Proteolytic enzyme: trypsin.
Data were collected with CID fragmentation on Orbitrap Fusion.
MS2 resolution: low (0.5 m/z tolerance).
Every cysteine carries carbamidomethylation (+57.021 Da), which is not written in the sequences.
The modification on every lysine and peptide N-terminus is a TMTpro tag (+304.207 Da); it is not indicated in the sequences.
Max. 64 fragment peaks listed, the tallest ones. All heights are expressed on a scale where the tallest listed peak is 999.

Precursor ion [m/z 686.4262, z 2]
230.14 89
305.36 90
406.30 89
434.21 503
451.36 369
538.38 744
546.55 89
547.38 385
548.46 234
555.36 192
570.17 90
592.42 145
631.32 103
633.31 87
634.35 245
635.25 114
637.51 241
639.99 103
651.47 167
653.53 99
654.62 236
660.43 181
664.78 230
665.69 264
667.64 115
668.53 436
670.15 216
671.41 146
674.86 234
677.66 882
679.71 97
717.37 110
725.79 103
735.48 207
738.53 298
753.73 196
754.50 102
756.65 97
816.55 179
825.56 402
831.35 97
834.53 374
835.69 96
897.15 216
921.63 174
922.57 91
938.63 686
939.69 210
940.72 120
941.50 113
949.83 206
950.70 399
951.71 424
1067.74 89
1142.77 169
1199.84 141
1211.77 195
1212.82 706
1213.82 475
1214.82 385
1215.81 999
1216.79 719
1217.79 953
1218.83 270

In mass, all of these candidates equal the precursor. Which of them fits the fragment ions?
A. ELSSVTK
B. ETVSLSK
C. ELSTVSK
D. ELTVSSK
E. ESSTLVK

ELSTVSK, option C.

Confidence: almost certain
Fragment matches:
| m/z | ion |
|---|---|
| 406.30 | a1 |
| 434.21 | b1 |
| 451.36 | y1 |
| 538.38 | y2 |
| 547.38 | b2 |
| 634.35 | b3 |
| 635.25 | b3 13C |
| 637.51 | y3 |
| 677.66 | prec-H2O(2+) |
| 717.37 | b4-H2O |
| 735.48 | b4 |
| 738.53 | y4 |
| 816.55 | b5-H2O |
| 825.56 | y5 |
| 834.53 | b5 |
| 835.69 | b5 13C |
| 921.63 | b6 or y6-NH3 |
| 938.63 | y6 |
| 939.69 | y6 13C |